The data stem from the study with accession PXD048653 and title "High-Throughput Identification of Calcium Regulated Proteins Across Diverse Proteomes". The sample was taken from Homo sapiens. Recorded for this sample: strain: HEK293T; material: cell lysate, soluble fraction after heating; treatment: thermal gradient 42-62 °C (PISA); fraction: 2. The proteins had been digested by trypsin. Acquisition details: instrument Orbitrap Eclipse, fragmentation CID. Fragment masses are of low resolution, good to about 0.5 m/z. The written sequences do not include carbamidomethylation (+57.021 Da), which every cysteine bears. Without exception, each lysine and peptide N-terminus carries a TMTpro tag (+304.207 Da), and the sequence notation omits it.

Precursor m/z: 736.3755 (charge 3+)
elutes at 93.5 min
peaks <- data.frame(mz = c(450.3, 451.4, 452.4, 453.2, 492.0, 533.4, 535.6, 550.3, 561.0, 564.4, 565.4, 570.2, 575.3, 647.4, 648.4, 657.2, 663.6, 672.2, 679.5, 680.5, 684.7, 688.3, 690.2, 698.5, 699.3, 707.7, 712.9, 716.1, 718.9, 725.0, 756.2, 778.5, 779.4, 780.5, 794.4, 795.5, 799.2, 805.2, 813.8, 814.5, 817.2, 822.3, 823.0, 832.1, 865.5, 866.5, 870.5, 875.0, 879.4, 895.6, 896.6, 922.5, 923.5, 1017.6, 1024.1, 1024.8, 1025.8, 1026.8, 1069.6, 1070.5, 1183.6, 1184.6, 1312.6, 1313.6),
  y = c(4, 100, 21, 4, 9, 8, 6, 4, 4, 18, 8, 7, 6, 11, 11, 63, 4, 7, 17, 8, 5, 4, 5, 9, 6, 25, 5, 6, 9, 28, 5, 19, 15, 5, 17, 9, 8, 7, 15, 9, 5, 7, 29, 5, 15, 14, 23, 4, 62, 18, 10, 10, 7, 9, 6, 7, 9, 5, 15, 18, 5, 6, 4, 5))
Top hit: DINMSGFNETDDLK, probability 99%
Molecular formula: C82[13C]14H153N19[15N]4O33S | Calculated mass: 2206.1073 Da | Cleavages seen: 12 of 13 | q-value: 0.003 | Cleavage: one end was not made by the enzyme | Residues whose order the peaks leave open: D1-I2
What each peak is: 451.4 y1+, 564.4 y2+, 679.5 y3+, 794.4 y4+, 895.6 y5+, 533.4 b2+, 647.4 b3+, 778.5 b4+, 865.5 b5+, 922.5 b6+, 1069.6 b7+, 1183.6 b8+, 1312.6 b9+, 657.2 b9++, 707.7 b10++, 822.3 b12++, 879.4 b13++, 698.5 b10-H2O++, 452.4 y1+ M+1, 565.4 y2+ M+1, 680.5 y3+ M+1, 795.5 y4+ M+1, 896.6 y5+ M+1, 923.5 b6+ M+1